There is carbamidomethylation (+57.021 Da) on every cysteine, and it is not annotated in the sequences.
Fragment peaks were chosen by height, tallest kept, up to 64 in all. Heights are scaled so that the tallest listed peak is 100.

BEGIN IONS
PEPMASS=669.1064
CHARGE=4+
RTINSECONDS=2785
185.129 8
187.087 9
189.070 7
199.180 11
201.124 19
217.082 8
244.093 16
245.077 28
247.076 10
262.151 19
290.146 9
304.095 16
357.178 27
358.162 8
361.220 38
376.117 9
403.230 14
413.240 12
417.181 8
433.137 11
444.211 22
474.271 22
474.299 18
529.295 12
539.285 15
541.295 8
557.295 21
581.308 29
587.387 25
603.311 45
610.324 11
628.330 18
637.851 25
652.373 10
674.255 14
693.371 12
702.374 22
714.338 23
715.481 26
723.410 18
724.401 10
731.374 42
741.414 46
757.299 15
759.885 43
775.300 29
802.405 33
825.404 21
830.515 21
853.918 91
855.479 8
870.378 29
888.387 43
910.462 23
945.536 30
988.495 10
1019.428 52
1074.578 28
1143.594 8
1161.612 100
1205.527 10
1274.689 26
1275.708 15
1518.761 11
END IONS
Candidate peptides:
1) SLQDIIAILGMDELSEDDKLIVSR [near certain]
PTMs: none
Chemical formula: C115H197N29O41S
Calculated monoisotopic mass: 2672.3942 Da
Error: +0.8 ppm
Intensity explained: 66%
Precursor neutral mass: 2672.396 Da
Residues the ladder does not order: S1-L2, Q3-D4, I6-A7, S23-R24
Identified fragments:
ion	m/z
y2	262.151
y3	361.220
y4	474.299
y5	587.387
y6	715.481
y7	830.515
y8	945.536
y9	1074.578
y10	1161.612
y10²⁺	581.308
y11	1274.689
y11²⁺	637.851
y12²⁺	702.374
y13	1518.761
y13²⁺	759.885
y14²⁺	825.404
y15²⁺	853.918
y16²⁺	910.462
b2	201.124
b4	444.211
b5	557.295
b7	741.414
y10-H2O	1143.594
y12-H2O²⁺	693.371
b5-H2O	539.285
b6-H2O	652.373
b7-H2O	723.410
a5	529.295
internal IA	185.129
internal GM	189.070
internal SE	217.082
internal QD	244.093
internal DE	245.077
internal MD	247.076
internal GMD	304.095
internal LQD	357.178
internal DEL	358.162
internal MDE	376.117
internal DIIA	413.240
internal LGMD	417.181
internal GMDE	433.137

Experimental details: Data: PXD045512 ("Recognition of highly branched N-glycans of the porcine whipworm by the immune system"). The sample originates from Trichuris suis. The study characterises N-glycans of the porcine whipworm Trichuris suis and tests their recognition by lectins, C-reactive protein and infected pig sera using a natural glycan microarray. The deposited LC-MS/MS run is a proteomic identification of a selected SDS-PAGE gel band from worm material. Cleavage enzyme: trypsin. Which instrument? Q Exactive.